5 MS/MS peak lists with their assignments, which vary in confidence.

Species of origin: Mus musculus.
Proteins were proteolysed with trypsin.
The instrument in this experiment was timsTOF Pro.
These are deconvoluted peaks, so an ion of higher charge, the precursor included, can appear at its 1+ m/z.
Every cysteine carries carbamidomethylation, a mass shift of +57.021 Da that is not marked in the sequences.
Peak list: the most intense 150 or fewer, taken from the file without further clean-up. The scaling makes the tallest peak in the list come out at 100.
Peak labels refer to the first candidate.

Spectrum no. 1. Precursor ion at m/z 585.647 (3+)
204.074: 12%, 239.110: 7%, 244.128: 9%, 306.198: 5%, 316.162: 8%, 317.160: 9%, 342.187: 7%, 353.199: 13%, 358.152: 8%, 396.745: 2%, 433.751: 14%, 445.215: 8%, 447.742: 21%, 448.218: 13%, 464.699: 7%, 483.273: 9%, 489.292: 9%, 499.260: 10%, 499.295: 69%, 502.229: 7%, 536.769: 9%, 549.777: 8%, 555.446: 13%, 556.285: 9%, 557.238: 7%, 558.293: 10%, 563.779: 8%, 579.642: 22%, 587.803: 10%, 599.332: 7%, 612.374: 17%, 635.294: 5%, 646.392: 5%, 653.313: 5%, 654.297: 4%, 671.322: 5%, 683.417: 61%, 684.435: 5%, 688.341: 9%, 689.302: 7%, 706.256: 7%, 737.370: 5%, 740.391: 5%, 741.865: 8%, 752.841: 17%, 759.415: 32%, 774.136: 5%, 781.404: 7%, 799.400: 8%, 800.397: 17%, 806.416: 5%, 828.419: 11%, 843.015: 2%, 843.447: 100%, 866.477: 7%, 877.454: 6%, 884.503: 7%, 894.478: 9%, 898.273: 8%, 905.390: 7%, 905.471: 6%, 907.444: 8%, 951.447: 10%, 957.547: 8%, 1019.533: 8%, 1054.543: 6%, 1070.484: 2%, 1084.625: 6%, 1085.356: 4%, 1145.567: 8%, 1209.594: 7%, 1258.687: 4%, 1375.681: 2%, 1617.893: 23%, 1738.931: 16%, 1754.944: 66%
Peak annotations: y4 499.30; y5 612.37; y6 683.42; y7 843.45; y9 1084.63; y14 1617.89; b2 239.11; b4 499.26; b5 556.29; b6 671.32; b7 799.40; b9 2+ 536.77; b6-H2O 653.31; b7-H2O 781.40; b8-H2O 894.48; b8-H2O 2+ 447.74; b10-NH3 2+ 563.78; p-H2O 3+ 579.64; internal-DK 244.13; internal-FGDK 448.22
ID: HTLFGDKLCAIPNLR - almost certain

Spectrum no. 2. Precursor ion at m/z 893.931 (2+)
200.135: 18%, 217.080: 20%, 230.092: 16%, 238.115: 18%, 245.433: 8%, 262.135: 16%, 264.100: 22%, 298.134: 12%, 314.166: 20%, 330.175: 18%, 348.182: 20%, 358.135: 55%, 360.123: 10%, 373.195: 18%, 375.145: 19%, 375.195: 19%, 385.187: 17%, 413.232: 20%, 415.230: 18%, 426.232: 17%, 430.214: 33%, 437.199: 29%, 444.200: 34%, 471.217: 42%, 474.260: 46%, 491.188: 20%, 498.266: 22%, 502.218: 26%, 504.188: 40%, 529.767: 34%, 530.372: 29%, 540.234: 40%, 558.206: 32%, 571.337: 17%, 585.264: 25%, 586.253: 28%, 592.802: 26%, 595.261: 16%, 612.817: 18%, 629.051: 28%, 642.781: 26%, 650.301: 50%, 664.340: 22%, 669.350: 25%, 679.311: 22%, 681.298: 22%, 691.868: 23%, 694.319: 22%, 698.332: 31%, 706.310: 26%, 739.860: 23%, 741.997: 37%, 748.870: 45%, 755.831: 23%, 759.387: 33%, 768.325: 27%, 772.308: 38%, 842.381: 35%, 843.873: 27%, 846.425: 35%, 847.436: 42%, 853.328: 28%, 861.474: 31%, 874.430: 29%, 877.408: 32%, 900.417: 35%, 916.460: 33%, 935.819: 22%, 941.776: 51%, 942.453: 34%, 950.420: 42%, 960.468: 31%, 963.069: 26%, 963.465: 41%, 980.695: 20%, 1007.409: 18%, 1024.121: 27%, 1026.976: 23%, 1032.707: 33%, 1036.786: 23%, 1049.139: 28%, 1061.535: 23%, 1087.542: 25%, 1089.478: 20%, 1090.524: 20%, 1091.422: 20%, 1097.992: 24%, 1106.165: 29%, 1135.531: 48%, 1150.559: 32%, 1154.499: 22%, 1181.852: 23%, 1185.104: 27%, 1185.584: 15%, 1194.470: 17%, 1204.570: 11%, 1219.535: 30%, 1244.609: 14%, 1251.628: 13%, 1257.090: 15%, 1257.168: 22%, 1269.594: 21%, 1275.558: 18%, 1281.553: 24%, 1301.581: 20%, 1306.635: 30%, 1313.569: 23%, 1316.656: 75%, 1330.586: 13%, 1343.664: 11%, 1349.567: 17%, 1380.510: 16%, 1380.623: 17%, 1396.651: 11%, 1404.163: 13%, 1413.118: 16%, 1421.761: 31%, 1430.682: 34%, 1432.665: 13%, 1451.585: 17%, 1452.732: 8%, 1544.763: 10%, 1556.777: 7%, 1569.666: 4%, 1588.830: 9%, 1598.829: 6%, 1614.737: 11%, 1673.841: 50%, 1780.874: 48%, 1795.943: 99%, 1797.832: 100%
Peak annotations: y3 375.20; y4 474.26; y7 759.39; y8 846.43; y9 960.47; y12 1316.66; b3 358.14; b4 471.22; b5 585.26; b6 698.33; b12 1313.57; y9-H2O 942.45; y11-NH3 1185.58; y11-H2O 2+ 592.80; y12-NH3 2+ 650.30
ID: N(deam)QNINLENSLGDVEAR - more likely than not / NQN(deam)INLENSLGDVEAR - less likely / NQ(deam)NINLENSLGDVEAR - less likely
These differ only in where the modification sits.

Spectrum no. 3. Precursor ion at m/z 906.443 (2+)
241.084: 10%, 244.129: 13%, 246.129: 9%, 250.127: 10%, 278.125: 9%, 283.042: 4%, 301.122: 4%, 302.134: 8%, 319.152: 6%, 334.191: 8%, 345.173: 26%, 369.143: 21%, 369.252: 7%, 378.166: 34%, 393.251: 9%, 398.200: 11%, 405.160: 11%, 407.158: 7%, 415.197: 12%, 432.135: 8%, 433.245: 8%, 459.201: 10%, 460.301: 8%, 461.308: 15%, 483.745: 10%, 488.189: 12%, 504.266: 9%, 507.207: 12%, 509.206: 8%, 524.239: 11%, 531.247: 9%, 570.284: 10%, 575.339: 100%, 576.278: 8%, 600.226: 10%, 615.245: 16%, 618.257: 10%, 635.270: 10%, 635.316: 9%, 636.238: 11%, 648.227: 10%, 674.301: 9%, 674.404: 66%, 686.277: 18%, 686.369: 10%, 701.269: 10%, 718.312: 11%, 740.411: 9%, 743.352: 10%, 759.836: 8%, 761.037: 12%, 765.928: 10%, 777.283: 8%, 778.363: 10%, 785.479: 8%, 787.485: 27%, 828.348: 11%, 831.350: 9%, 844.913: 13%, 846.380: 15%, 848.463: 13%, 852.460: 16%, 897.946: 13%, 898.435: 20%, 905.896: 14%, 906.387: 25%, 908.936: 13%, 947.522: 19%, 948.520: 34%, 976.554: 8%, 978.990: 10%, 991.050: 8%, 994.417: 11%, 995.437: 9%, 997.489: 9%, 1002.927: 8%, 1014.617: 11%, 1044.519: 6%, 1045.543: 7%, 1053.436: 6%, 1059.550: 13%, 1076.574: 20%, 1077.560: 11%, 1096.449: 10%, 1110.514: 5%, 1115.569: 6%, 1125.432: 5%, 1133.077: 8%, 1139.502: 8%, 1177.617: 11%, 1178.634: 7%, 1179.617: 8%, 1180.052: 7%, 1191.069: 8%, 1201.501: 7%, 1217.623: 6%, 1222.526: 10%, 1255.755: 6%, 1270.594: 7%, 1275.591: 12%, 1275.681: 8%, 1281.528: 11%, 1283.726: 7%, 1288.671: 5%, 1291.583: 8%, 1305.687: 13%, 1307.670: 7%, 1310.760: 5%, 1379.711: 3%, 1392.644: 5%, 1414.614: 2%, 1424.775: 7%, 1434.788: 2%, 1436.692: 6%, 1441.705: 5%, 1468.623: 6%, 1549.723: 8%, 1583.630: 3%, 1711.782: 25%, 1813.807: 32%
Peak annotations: y5 575.34; y6 674.40; y7 787.49; y8 947.52; y9 1076.57; y10 1177.62; y11 1305.69; b3 378.17; b4 507.21; b5 635.27; y9-NH3 1059.55; b6-H2O 718.31; internal-VN(deam)S 302.13
ID: TFEEQTECIVN(deam)SLLK - highly likely

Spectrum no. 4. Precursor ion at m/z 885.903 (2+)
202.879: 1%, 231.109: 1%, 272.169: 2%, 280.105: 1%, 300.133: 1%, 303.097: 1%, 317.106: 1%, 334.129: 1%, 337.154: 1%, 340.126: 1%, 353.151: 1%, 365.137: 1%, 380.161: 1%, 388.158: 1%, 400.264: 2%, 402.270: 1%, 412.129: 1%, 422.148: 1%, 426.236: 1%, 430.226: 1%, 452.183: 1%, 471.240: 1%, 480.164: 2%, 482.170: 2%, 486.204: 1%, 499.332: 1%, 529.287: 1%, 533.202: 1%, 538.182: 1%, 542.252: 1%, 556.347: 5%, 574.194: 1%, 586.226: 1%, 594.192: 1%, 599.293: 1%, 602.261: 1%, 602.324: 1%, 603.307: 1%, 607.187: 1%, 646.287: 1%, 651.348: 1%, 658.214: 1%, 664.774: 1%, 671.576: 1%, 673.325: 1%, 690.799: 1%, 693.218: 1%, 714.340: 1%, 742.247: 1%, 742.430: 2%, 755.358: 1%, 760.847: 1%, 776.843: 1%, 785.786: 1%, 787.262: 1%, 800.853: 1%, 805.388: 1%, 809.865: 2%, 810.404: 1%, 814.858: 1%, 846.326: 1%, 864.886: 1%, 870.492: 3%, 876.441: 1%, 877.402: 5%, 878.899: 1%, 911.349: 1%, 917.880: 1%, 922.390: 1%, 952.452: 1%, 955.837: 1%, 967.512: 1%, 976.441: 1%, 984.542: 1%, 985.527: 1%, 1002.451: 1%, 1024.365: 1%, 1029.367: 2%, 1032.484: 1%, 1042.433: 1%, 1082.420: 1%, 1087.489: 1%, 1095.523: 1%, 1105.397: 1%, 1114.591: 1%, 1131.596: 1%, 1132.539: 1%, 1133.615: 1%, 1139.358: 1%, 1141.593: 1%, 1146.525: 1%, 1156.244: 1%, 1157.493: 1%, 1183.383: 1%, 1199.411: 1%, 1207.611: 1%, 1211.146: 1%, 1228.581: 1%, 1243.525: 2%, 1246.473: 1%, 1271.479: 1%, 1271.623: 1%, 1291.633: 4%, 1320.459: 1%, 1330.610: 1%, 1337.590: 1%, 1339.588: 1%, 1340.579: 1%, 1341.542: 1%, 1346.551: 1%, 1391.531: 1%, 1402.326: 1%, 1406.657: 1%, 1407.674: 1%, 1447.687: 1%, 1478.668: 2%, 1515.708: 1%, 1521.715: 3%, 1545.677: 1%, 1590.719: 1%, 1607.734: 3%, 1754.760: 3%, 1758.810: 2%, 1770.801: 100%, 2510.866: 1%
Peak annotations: y2 272.17; y3 400.26; y4 499.33; y5 556.35; y6 742.43; y7 870.49; y8 984.54; y9 1131.60; y10 1291.63; y11 1406.66; y12 2+ 760.85; y13 1607.73; b3 365.14; b4 480.16; b6 787.26; b8 1029.37; y8-NH3 967.51; y9-NH3 1114.59; y13-NH3 1590.72; a3 337.15; p-NH3 2+ 877.40; p 1770.80; internal-SND 317.11; internal-CFN 422.15; internal-NQWG 486.20
ID: YSNDCFNQWGVKPR - almost certain

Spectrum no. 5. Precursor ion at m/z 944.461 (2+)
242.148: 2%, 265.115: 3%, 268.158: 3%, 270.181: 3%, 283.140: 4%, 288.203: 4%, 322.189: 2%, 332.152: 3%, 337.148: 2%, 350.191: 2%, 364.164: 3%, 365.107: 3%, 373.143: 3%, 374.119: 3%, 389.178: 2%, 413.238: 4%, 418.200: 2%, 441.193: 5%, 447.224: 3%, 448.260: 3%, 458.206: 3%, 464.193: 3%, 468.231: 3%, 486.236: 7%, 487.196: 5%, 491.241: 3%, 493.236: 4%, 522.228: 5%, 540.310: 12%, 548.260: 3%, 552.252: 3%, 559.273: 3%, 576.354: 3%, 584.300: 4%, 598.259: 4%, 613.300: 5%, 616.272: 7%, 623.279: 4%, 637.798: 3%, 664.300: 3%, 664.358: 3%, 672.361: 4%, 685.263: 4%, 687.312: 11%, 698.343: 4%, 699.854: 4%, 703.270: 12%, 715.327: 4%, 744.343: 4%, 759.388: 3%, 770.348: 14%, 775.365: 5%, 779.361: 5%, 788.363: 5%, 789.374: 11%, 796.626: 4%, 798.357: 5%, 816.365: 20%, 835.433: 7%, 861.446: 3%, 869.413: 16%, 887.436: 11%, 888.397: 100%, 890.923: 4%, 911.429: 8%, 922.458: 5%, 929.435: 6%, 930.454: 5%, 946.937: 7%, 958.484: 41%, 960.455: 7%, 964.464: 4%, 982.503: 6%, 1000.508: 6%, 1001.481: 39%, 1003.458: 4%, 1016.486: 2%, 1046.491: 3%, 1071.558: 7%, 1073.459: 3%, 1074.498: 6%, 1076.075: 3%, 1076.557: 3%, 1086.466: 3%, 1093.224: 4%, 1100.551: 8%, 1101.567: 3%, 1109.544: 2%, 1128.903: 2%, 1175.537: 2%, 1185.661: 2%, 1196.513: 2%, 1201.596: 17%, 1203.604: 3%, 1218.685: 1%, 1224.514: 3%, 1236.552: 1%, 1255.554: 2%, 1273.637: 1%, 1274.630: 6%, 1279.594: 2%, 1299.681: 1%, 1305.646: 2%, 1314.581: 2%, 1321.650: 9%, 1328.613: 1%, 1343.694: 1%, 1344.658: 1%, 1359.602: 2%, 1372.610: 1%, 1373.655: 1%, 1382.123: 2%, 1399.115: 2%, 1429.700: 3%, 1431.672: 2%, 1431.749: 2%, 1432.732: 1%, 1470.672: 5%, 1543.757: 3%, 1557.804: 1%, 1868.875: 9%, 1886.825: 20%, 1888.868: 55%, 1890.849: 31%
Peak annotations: y2 288.20; y8 888.40; y9 1001.48; y10 1100.55; y11 1201.60; b3 458.21; b5 616.27; b6 687.31; b7 788.36; b8 887.44; b9 1000.51; b5-H2O 598.26; b7-H2O 770.35; b8-H2O 869.41; b9-H2O 982.50
ID: YFFSAATVIPNCGGDLR - highly likely